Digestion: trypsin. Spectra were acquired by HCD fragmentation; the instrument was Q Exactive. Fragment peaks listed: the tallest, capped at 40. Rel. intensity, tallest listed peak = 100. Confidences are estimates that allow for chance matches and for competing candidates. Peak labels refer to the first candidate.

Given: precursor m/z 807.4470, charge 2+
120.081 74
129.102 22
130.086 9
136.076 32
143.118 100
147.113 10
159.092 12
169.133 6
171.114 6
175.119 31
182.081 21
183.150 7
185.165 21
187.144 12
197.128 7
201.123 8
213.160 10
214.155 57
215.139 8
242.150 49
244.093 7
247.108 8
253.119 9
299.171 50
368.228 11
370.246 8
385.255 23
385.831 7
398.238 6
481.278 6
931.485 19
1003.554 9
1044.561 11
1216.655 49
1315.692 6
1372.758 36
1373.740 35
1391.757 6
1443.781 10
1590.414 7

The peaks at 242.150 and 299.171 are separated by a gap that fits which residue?
Delta = 57.021; match: glycine (G) (residue mass 57.021).

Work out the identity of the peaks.
ion	m/z
a1+	143.118
a2+	214.155
b3+	299.171
b2+	242.150
y10+	1216.655
y12+	1372.758
y1+	175.119
y3+	385.255
y7+	931.485
W immonium	159.092
y8+	1044.561
y3-NH3+	368.228
y13+	1443.781
int VT	201.123
a4+	370.246
b1+	171.114
b5-H2O+	481.278
b4+	398.238

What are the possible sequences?
(cam)-LAGVTALSC(cam)WLPLR, 85%

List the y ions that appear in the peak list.
y1, y3, y7, y8, y10, y12 and y13.

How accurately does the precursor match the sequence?
Compared with the calculated m/z (807.4452), the error amounts to +2.2 ppm.

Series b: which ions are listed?
b1, b2, b3 and b4.